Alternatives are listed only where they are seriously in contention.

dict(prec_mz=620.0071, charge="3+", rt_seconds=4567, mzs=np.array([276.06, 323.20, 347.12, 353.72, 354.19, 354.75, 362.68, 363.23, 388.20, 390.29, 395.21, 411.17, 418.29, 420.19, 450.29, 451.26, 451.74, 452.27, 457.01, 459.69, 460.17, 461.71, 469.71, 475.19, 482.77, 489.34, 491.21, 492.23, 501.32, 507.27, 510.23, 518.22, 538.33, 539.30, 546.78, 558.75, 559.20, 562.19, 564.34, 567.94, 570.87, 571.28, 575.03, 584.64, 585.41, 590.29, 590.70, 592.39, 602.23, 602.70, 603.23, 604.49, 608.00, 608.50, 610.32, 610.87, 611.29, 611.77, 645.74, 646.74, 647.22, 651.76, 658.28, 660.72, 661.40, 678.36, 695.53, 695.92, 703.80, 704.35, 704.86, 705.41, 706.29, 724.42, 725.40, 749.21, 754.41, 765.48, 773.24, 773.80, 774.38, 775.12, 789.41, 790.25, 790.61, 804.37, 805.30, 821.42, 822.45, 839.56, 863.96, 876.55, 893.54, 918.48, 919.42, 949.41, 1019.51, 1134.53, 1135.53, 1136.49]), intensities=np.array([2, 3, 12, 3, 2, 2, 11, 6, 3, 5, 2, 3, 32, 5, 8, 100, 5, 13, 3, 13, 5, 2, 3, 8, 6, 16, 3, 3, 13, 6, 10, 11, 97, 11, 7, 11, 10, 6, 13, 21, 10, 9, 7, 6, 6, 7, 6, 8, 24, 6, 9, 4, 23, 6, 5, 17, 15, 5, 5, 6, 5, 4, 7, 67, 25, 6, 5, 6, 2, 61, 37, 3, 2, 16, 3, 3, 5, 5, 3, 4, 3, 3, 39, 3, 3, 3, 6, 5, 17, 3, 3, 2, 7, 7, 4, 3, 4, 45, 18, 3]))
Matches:
1. (tmtpro)-ELIEETDWSK(tmtpro) [confident]
Error: -1.2 ppm
Protein match: Radical SAM protein required for addition of adenosine to hopane skeleton, HpnH (KY5_7139, A0A291QKV4)
Location: 285-294
Precursor neutral mass: 1856.999 Da
Assignments:
| m/z | ion |
|---|---|
| 451.26 | y1 |
| 538.33 | y2 |
| 660.72 | b8(2+) |
| 704.35 | b9(2+) |
| 1134.53 | b7 |
| 789.41 | b4 |
| 567.94 | b7(2+) |
| 1135.53 | b7 M+1 |
| 822.45 | y4-NH3 |
| 724.42 | y3 |
| 459.69 | b5(2+) |
| 501.32 | b6-H2O(2+) |
| 362.68 | y3(2+) |
| 539.30 | y2 M+1 |
| 558.75 | b7-H2O(2+) |
| 510.23 | b6(2+) |
| 918.48 | b5 |
| 821.42 | y4-H2O |
| 1019.51 | b6 |
| 919.42 | b5 M+1 |
| 725.40 | y3 M+1 |
| 790.25 | b4 M+1 |

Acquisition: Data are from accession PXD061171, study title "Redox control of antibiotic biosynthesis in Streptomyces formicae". Sample source (organism): Streptomyces formicae. The study examines how the formicamycin biosynthetic gene cluster in Streptomyces formicae is regulated by its pathway-specific regulators, including the redox-sensitive MarR-family repressor ForJ. Whole-cell proteomics compared wild type with a forJ deletion mutant grown on solid medium, using TMT16plex multiplexing with high-pH reversed-phase fractionation. Sample details: material: whole-cell biomass; medium: SFM agar; time: 5 days growth. Proteolysis: trypsin. How were the spectra acquired? On Orbitrap Eclipse, using CID. Fragment tolerance: 0.5 m/z.